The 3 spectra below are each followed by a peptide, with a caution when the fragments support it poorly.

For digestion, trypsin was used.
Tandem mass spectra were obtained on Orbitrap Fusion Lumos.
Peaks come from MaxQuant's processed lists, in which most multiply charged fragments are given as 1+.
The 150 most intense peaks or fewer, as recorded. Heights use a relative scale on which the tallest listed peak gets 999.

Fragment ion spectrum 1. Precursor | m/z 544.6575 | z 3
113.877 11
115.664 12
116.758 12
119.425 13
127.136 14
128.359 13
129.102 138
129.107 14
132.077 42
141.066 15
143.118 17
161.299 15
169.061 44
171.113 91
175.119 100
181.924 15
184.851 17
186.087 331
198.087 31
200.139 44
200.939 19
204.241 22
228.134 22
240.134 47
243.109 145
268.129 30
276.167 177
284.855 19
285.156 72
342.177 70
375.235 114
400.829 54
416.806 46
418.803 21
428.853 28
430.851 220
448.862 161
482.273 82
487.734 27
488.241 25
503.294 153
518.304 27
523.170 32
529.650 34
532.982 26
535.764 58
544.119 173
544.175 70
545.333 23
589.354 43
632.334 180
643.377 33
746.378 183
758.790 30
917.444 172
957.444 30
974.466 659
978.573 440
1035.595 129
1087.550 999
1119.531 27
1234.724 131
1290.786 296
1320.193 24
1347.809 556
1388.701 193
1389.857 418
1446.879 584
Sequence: GQVLAKPGTIK[Carbamidomethyl]PHTK
Match confidence: doubtful
Not ruled out: GQVLAK[Carbamidomethyl]PGTIKPHTK - doubtful
The doubt is over which residue is modified.
Assigned peaks for the first candidate: 129.102: y1-H2O; 169.061: b2-NH3; 186.087: b2; 268.129: b3-NH3; 285.156: b3; 482.273: y4; 518.304: y9++; 1035.595: y9; 1234.724: y11; 1347.809: y12; 1446.879: y13

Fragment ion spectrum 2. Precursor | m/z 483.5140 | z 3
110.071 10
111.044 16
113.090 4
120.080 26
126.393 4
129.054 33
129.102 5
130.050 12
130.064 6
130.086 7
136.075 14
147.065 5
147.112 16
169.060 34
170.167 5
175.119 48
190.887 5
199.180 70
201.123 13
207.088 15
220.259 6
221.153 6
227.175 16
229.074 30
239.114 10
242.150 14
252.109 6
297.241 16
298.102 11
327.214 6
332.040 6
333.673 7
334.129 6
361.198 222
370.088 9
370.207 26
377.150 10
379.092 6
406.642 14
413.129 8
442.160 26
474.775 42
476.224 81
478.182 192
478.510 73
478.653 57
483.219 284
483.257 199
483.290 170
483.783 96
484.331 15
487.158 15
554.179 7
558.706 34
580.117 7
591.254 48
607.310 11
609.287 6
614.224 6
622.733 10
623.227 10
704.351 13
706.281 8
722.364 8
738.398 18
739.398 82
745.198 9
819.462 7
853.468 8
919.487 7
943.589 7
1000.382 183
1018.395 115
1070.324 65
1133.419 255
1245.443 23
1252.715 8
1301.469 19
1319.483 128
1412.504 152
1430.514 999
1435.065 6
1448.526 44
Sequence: EGEDEFLDDWR plus a calcium ion in place of two protons (+37.947 Da), site not determined
Match confidence: fairly confident
Assigned peaks: 120.080: Imm-F; 169.060: b2-H2O; 175.119: y1; 298.102: b3-H2O; 361.198: y2; 413.129: b4-H2O; 476.224: y3; 558.706: y8-NH3++; 580.117: b5-H2O; 591.254: y4; 622.733: y9-H2O++; 623.227: y9-NH3++; 745.198: b6; 1000.382: y7-H2O; 1018.395: y7; 1070.324: b9-H2O; 1133.419: y8; 1245.443: y9-NH3; 1301.469: y10-H2O; 1319.483: y10; 1448.526: precursor

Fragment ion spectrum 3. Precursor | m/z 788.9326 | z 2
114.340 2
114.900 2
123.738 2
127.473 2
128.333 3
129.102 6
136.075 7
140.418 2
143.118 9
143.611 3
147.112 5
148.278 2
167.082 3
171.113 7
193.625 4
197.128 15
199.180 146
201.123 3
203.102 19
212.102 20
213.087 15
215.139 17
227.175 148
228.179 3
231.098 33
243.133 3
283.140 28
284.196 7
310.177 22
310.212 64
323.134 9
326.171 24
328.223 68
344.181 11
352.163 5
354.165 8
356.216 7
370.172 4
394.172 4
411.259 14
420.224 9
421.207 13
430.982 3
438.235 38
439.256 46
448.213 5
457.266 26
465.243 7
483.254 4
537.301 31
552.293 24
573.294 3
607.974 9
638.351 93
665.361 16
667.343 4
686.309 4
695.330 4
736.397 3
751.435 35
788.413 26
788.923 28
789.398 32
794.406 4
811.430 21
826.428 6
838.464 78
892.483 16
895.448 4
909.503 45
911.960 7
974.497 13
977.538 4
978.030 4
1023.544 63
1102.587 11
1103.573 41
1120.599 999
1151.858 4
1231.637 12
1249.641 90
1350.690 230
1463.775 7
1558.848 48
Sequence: unknown